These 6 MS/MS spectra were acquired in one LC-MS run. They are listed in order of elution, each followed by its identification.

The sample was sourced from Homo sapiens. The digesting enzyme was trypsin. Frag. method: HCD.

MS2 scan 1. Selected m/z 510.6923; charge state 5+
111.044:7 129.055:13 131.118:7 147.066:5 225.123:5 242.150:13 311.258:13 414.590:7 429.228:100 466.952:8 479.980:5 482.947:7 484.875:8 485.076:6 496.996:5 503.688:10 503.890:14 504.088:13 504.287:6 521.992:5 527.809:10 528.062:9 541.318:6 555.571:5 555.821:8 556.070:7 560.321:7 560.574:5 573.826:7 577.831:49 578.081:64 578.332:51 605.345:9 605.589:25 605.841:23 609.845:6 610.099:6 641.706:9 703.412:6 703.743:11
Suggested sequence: LQAEGKTSLHKDLKQKRREQR [90%]
Share of listed intensity explained: 10%; Protein's organism: Homo sapiens
Fragment assignments:
111.044 7 n/a
129.055 13 n/a
131.118 7 n/a
147.066 5 n/a
225.123 5 b2-17
242.150 13 b2
311.258 13 n/a
414.590 7 y9^3
429.228 100 n/a
466.952 8 n/a
479.980 5 n/a
482.947 7 n/a
484.875 8 n/a
485.076 6 n/a
496.996 5 n/a
503.688 10 n/a
503.890 14 n/a
504.088 13 n/a
504.287 6 n/a
521.992 5 n/a
527.809 10 n/a
528.062 9 n/a
541.318 6 y12^3
555.571 5 n/a
555.821 8 n/a
556.070 7 n/a
560.321 7 n/a
560.574 5 n/a
573.826 7 n/a
577.831 49 n/a
578.081 64 n/a
578.332 51 n/a
605.345 9 n/a
605.589 25 n/a
605.841 23 n/a
609.845 6 n/a
610.099 6 n/a
641.706 9 y15^3
703.412 6 y17^3
703.743 11 y17^3 M+1

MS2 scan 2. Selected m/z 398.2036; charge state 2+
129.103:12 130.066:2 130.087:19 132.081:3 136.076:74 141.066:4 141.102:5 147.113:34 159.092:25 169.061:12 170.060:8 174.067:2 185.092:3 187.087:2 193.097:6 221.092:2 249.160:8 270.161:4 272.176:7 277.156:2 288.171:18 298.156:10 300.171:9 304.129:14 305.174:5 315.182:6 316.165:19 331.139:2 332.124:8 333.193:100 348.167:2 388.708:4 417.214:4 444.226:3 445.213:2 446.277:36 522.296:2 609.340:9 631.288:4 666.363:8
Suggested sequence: Q(+0.98)GYLWK [99%]
Share of listed intensity explained: 81%; Protein's organism: Homo sapiens
Fragment assignments:
129.103 12 y1-18
130.066 2 n/a
130.087 19 y1-17
132.081 3 n/a
136.076 74 imm Y
141.066 4 n/a
141.102 5 n/a
147.113 34 y1
159.092 25 imm W
169.061 12 b2-18
170.060 8 n/a
174.067 2 n/a
185.092 3 n/a
187.087 2 n/a
193.097 6 int(GY-28)
221.092 2 int(GY)
249.160 8 int(YL-28)
270.161 4 n/a
272.176 7 int(LW-28)
277.156 2 int(YL)
288.171 18 n/a
298.156 10 n/a
300.171 9 int(LW)
304.129 14 n/a
305.174 5 y4^2
315.182 6 y2-18
316.165 19 y2-17
331.139 2 n/a
332.124 8 b3-18
333.193 100 y2
348.167 2 n/a
388.708 4 n/a
417.214 4 n/a
444.226 3 n/a
445.213 2 b4-18
446.277 36 y3
522.296 2 n/a
609.340 9 y4
631.288 4 b5-18
666.363 8 y5

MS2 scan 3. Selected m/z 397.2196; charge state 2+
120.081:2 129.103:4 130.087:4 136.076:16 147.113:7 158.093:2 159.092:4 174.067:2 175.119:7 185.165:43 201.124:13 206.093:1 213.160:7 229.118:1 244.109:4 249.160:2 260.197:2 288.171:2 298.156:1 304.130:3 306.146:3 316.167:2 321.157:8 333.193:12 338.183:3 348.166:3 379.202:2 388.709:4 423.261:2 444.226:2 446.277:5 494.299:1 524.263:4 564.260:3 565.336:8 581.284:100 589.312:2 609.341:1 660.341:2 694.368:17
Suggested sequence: VIGWYR [99%]
Share of listed intensity explained: 71%; Protein's organism: Homo sapiens
Fragment assignments:
120.081 2 n/a
129.103 4 n/a
130.087 4 n/a
136.076 16 imm Y
147.113 7 n/a
158.093 2 y1-17
159.092 4 imm W
174.067 2 n/a
175.119 7 y1
185.165 43 a2
201.124 13 n/a
206.093 1 n/a
213.160 7 b2
229.118 1 n/a
244.109 4 int(GW)
249.160 2 n/a
260.197 2 n/a
288.171 2 n/a
298.156 1 n/a
304.130 3 n/a
306.146 3 n/a
316.167 2 n/a
321.157 8 y2-17
333.193 12 n/a
338.183 3 y2
348.166 3 n/a
379.202 2 n/a
388.709 4 prec-17^2
423.261 2 n/a
444.226 2 n/a
446.277 5 n/a
494.299 1 n/a
524.263 4 y3
564.260 3 y4-17
565.336 8 n/a
581.284 100 y4
589.312 2 n/a
609.341 1 n/a
660.341 2 n/a
694.368 17 y5

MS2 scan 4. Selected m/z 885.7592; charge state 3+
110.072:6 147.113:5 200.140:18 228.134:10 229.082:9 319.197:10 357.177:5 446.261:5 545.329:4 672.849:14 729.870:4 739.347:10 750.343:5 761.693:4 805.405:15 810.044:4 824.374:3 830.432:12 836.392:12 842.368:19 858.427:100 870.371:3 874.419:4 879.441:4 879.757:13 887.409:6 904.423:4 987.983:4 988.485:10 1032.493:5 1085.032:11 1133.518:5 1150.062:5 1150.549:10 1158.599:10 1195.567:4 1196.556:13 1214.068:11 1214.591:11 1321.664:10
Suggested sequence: NLEEGHSSTVAAHYNELQEVGLEK via the M+1 peak [90%]
Share of listed intensity explained: 35%; Protein's organism: Homo sapiens
Fragment assignments:
110.072 6 imm H
147.113 5 y1
200.140 18 a2
228.134 10 b2
229.082 9 n/a
319.197 10 n/a
357.177 5 b3
446.261 5 y4
545.329 4 y5
672.849 14 n/a
729.870 4 y12^2
739.347 10 n/a
750.343 5 n/a
761.693 4 n/a
805.405 15 n/a
810.044 4 n/a
824.374 3 n/a
830.432 12 n/a
836.392 12 n/a
842.368 19 n/a
858.427 100 n/a
870.371 3 n/a
874.419 4 n/a
879.441 4 n/a
879.757 13 prec-17^3
887.409 6 n/a
904.423 4 n/a
987.983 4 y18^2
988.485 10 y18^2 M+1
1032.493 5 n/a
1085.032 11 y20^2
1133.518 5 b21^2
1150.062 5 n/a
1150.549 10 n/a
1158.599 10 y10
1195.567 4 n/a
1196.556 13 b12
1214.068 11 y22^2
1214.591 11 n/a
1321.664 10 y11

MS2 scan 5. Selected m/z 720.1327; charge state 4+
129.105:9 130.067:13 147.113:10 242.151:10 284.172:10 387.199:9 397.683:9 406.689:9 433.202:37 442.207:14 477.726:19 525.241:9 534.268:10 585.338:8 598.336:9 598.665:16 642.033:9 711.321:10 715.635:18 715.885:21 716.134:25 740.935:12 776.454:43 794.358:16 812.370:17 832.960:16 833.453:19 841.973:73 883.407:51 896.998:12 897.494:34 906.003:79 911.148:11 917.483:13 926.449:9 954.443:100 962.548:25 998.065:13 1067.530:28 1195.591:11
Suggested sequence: (-17.03)-QRQEWTAAIQMAIRLQAEGKTSLHK [99%]
Share of listed intensity explained: 90%; Protein's organism: Homo sapiens
Fragment assignments:
129.105 9 n/a
130.067 13 n/a
147.113 10 y1
242.151 10 int(IQ)
284.172 10 y2
387.199 9 n/a
397.683 9 b6-18^2
406.689 9 b6^2
433.202 37 b7-18^2
442.207 14 b7^2
477.726 19 b8^2
525.241 9 b4
534.268 10 b9^2
585.338 8 y5
598.336 9 n/a
598.665 16 n/a
642.033 9 y17^3
711.321 10 b5
715.635 18 prec-18^4
715.885 21 prec-17^4
716.134 25 prec-17^4 M+1
740.935 12 y13^2
776.454 43 y14^2
794.358 16 b6-18
812.370 17 b6
832.960 16 n/a
833.453 19 y15-17^2
841.973 73 y15^2
883.407 51 b7
896.998 12 y16-18^2
897.494 34 y16-17^2
906.003 79 y16^2
911.148 11 b24^3
917.483 13 n/a
926.449 9 a8
954.443 100 b8
962.548 25 y17^2
998.065 13 y18^2
1067.530 28 b9
1195.591 11 b10

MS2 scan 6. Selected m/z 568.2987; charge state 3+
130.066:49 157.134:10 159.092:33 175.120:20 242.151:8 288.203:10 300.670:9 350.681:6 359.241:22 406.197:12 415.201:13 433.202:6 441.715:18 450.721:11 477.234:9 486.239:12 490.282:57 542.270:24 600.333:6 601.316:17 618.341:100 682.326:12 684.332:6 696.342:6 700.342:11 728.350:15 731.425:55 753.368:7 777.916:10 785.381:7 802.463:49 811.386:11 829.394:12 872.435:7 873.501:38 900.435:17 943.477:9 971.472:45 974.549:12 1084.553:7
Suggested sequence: QRQEWTAAIQMAIR via the M+1 peak [90%]
Share of listed intensity explained: 81%; Protein's organism: Homo sapiens
Fragment assignments:
130.066 49 n/a
157.134 10 n/a
159.092 33 imm W
175.120 20 y1
242.151 8 int(IQ)
288.203 10 y2
300.670 9 n/a
350.681 6 n/a
359.241 22 y3
406.197 12 b6-18^2
415.201 13 b6^2
433.202 6 n/a
441.715 18 b7-18^2
450.721 11 b7^2
477.234 9 b8-18^2
486.239 12 b8^2
490.282 57 y4
542.270 24 b4
600.333 6 n/a
601.316 17 y5-17
618.341 100 y5
682.326 12 n/a
684.332 6 n/a
696.342 6 n/a
700.342 11 n/a
728.350 15 b5
731.425 55 y6
753.368 7 n/a
777.916 10 n/a
785.381 7 n/a
802.463 49 y7
811.386 11 b6-18
829.394 12 b6
872.435 7 a7
873.501 38 y8
900.435 17 b7
943.477 9 a8
971.472 45 b8
974.549 12 y9
1084.553 7 b9